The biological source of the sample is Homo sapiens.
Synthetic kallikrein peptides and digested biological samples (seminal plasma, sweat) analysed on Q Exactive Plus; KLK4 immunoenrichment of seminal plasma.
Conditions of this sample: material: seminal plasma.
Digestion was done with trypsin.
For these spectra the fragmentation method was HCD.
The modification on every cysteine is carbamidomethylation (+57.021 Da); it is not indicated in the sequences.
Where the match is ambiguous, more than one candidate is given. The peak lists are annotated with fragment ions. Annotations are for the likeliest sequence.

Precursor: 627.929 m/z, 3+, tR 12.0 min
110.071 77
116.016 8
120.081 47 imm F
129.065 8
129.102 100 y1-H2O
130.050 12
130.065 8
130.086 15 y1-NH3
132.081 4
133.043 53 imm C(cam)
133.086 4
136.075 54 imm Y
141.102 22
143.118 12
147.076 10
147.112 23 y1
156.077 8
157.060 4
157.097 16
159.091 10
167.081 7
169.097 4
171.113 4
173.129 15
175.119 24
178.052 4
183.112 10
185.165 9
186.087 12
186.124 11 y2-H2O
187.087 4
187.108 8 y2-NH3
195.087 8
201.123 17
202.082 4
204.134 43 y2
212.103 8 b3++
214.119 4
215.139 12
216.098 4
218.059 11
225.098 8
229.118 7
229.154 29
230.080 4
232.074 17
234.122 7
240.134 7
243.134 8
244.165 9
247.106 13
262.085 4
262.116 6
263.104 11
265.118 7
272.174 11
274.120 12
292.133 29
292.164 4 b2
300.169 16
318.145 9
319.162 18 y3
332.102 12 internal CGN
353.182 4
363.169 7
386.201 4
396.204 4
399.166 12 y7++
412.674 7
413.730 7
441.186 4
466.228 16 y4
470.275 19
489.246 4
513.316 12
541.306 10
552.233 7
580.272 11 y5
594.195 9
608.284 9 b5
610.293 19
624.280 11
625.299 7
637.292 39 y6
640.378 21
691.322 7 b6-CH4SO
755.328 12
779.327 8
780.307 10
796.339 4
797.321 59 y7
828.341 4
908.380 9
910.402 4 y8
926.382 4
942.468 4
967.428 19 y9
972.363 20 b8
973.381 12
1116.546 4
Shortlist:
* KYMGQM[Oxidation]CGLCGNFDGK, probability 65%
* KYM[Oxidation]GQMCGLCGNFDGK, probability 30%
Localization is not certain.
From protein: Mucin-6 (MUC6, Q6W4X9)
Protein positions: 167-182
Organism: Homo sapiens